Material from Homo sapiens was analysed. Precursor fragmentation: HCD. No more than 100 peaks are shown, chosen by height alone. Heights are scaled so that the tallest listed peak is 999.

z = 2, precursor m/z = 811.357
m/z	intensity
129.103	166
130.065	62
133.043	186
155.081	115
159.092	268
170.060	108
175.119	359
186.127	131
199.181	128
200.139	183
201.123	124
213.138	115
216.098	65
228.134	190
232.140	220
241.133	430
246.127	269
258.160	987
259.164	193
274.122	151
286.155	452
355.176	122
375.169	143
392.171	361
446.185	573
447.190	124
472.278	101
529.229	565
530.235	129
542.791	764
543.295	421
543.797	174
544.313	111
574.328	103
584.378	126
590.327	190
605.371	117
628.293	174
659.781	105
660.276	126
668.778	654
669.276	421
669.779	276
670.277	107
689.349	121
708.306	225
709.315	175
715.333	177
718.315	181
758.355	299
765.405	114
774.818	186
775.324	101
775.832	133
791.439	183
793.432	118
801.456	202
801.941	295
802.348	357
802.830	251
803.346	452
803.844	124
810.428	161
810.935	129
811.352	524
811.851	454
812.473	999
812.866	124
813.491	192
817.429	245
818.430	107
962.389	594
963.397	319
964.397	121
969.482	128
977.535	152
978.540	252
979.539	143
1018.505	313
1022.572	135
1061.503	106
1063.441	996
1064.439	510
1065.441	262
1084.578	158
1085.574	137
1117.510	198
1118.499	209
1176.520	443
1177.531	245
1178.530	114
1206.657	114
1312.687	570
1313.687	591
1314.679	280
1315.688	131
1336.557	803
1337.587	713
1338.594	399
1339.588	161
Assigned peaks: 133.043 is C(cam) immonium; 159.092 is W immonium; 175.119 is y1; 232.140 is y2; 246.127 is internal C[Carbamidomethyl]L-CO; 258.160 is a2; 259.164 is a2 M+1; 274.122 is internal C[Carbamidomethyl]L; 286.155 is b2; 375.169 is internal C[Carbamidomethyl]LT; 392.171 is y3; 446.185 is b3; 447.190 is b3 M+1; 529.229 is y4; 530.235 is y4 M+1; 628.293 is y5; 659.781 is y11-H2O^2; 660.276 is y11-NH3^2; 668.778 is y11^2; 669.276 is y11^2 M+1; 669.779 is y11^2 M+2; 670.277 is y11^2 M+3; 715.333 is y6; 718.315 is y12^2; 802.830 is p-NH3^2; 811.352 is p^2; 811.851 is p^2 M+1; 962.389 is y8; 963.397 is y8 M+1; 964.397 is y8 M+2; 1063.441 is y9; 1064.439 is y9 M+1; 1065.441 is y9 M+2; 1176.520 is y10; 1177.531 is y10 M+1; 1178.530 is y10 M+2; 1336.557 is y11
Matches:
1. WVC[Carbamidomethyl]LTC[Carbamidomethyl]SSVHC[Carbamidomethyl]GR, firm
Modifications: carbamidomethylation on C3, carbamidomethylation on C6 and carbamidomethylation on C11 | Calculated mass: 1620.6959 Da | Matched intensity: 48% | Cleavages seen: 11 of 12 | Neutral mass: 1620.699 Da | Residues the ladder does not order: C6-S7